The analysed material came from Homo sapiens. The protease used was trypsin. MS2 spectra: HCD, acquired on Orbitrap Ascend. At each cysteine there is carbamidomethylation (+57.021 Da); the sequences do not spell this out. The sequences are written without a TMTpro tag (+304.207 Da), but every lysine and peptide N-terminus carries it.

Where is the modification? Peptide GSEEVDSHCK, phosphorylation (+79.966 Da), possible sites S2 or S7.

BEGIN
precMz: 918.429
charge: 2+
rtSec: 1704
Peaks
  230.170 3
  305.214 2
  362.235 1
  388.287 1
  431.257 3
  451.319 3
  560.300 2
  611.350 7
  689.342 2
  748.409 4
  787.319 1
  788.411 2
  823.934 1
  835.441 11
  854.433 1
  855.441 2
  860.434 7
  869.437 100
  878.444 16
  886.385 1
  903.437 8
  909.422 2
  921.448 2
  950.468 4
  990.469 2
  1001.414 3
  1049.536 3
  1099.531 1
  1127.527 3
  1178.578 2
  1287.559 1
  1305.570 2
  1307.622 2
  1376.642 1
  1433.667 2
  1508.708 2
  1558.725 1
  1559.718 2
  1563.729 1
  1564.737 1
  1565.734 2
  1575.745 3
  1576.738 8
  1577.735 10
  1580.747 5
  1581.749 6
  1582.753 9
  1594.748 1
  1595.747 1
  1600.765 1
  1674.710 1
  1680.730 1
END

The site that agrees with y4 at 835.441, y5 at 950.468 and b6 at 1001.414 is S2 and not S7. With the modification at S2, the peptide reads GS(ph)EEVDSHCK.

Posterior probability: 99%
Ions assigned:
305.214	intact tag
362.235	b1
431.257	b2-98
451.319	y1
560.300	b3-98
611.350	y2
689.342	b4-98
748.409	y3
787.319	b4
788.411	b5-98
835.441	y4
869.437	prec-98(2+)
886.385	b5
903.437	b6-98
909.422	prec-18(2+)
950.468	y5
990.469	b7-98
1001.414	b6
1049.536	y6
1127.527	b8-98
1178.578	y7
1287.559	b9-98
1307.622	y8
1376.642	y9-98